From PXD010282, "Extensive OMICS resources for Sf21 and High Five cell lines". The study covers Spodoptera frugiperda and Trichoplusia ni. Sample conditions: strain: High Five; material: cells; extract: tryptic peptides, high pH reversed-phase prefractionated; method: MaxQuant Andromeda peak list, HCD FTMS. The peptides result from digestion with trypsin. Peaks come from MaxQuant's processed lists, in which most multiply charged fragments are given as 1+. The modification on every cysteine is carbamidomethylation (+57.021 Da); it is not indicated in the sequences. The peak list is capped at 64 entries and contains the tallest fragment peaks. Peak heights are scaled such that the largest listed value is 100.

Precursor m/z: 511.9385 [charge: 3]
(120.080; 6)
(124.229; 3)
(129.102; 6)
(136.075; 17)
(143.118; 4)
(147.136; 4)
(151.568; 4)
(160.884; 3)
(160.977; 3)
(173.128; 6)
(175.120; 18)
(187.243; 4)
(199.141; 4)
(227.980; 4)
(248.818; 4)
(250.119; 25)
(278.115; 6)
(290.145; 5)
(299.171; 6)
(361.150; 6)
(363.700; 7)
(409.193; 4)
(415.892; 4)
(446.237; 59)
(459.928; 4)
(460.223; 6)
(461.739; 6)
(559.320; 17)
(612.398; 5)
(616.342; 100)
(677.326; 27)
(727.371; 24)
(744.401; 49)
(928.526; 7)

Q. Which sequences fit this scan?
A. NYTVQALQGLGVDR [firm]

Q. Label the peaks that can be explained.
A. imm(Y) 136.075 | y1 175.120 | a2 250.119 | b2 278.115 | y2 290.145 | int. VQA 299.171 | b3-H2O 361.150 | y7-H2O(2+) 363.700 | y4 446.237 | b4-H2O 460.223 | y5 559.320 | y6 616.342 | b6 677.326 | y7-NH3 727.371 | y7 744.401 | y9 928.526